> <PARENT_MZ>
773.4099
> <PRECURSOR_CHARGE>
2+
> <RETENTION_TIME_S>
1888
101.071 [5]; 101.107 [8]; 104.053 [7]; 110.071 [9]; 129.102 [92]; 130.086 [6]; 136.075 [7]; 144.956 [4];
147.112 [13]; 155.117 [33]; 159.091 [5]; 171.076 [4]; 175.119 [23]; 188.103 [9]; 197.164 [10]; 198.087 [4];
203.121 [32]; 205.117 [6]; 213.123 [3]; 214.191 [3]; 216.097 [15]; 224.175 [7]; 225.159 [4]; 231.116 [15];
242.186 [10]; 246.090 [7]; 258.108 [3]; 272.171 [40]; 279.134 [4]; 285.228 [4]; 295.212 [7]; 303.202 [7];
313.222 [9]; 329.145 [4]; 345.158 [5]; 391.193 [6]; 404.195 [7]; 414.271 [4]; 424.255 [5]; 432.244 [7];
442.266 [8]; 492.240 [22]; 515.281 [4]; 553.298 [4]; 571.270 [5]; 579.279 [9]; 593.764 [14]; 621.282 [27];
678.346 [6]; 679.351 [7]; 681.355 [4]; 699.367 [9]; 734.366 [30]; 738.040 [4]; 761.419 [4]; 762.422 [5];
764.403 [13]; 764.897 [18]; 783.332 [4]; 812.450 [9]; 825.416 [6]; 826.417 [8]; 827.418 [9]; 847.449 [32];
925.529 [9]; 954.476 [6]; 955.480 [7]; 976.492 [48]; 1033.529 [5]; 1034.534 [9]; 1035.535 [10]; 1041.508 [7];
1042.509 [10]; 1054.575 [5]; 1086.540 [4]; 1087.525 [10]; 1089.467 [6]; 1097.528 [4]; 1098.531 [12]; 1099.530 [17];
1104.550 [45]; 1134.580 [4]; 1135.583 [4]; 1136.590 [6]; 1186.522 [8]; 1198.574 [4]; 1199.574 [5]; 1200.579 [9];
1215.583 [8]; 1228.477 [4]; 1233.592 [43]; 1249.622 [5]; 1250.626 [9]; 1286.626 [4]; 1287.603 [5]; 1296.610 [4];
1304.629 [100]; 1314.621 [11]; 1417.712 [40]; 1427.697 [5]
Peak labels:
ion	m/z
immonium Q	101.071
a1	101.107
y1	175.119
a2	214.191
b2-H2O	224.175
b2-NH3	225.159
b2	242.186
int(EQ)	258.108
a3	285.228
b3-H2O	295.212
b3	313.222
int(AEQ)	329.145
y3	391.193
a4	414.271
b4-H2O	424.255
b4	442.266
y4	492.240
b5-NH3	553.298
y5	621.282
b6-H2O	681.355
b6	699.367
y6	734.366
prec-H2O 2+	764.403
prec-NH3 2+	764.897
b7	812.450
y7	847.449
b8	925.529
y8	976.492
b9	1054.575
y9-H2O	1086.540
y9-NH3	1087.525
y9	1104.550
y10-H2O	1215.583
y10	1233.592
y11-H2O	1286.626
y11-NH3	1287.603
y11	1304.629
y12	1417.712
Likeliest peptide: KLAEQELIETSER
Confidence: 99%
Runners-up: none
PTMs: none
Monoisotopic mass: 1544.8046 Da
Error: +0.4 ppm
Cleavages seen: 11 of 12
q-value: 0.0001
Measured neutral mass: 1544.805 Da

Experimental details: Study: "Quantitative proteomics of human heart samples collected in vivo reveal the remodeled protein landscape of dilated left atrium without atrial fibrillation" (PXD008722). organism=Homo sapiens. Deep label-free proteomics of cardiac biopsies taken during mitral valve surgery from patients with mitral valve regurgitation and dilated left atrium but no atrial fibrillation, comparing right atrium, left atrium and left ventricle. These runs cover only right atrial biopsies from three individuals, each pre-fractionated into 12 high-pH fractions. Experimental condition: material: right atrium biopsy; clinical group: mitral valve regurgitation; fraction: 12. The proteins had been digested by trypsin. MS2 spectra: HCD, acquired on Q Exactive.